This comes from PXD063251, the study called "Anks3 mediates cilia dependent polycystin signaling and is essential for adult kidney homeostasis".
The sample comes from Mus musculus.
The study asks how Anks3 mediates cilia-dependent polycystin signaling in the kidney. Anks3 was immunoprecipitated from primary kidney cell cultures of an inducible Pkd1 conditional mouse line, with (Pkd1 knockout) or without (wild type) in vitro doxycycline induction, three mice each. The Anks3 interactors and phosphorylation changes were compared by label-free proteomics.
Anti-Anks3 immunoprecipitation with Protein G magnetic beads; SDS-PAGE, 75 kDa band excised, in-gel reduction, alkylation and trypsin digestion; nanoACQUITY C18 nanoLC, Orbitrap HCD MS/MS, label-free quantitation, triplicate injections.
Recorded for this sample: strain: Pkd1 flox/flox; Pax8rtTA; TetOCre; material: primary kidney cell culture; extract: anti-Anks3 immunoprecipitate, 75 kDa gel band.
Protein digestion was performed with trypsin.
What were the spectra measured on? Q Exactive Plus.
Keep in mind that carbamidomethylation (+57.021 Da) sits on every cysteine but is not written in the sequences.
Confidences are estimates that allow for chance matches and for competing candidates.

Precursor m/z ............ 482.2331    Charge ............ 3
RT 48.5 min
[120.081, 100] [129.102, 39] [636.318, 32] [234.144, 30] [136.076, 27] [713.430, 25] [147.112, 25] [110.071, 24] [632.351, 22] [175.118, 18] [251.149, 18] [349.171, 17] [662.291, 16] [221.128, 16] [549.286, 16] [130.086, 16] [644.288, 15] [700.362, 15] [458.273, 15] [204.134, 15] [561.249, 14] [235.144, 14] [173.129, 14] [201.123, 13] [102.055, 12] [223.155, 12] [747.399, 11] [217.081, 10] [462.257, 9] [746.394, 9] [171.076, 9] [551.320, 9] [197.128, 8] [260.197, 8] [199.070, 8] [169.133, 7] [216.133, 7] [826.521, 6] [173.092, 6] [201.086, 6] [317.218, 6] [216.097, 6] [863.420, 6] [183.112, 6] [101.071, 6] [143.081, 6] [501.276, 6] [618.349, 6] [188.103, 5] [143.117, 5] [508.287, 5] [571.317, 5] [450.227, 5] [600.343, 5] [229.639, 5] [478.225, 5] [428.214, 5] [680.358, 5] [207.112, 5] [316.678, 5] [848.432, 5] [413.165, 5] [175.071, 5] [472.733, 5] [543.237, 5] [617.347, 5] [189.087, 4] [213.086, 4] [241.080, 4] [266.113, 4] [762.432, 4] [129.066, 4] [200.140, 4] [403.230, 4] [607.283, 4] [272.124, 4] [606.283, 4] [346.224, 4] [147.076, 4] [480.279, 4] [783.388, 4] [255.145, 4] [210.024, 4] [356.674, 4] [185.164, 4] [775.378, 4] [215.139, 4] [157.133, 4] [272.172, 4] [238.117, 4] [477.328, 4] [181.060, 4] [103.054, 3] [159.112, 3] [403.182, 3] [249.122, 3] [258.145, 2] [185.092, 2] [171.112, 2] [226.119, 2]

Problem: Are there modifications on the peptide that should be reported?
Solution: Nope.

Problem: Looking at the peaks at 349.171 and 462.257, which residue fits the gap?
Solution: Difference 113.086, in line with leucine or isoleucine (L/I) (residue mass 113.084).

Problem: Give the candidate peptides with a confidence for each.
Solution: KSETDTFSSIDSK
Conf.: very high, 99%

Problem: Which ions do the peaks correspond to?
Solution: {"120.081": "imm F", "129.102": "y1-18", "636.318": "y6", "234.144": "y2", "147.112": "y1", "349.171": "y3", "662.291": "b6", "549.286": "y5", "130.086": "y1-17", "644.288": "b6-18", "561.249": "b5", "102.055": "imm E", "462.257": "y4", "216.133": "b2", "173.092": "b3^2+", "428.214": "b4-18", "543.237": "b5-18", "272.124": "b5-18^2+", "783.388": "y7", "403.182": "internal-SSID"}

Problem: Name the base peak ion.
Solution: What appears at m/z 120.081 is imm F, namely the immonium ion of phenylalanine.

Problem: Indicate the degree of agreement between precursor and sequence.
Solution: Using the theoretical m/z of 482.2316, one obtains an error of +3.1 ppm.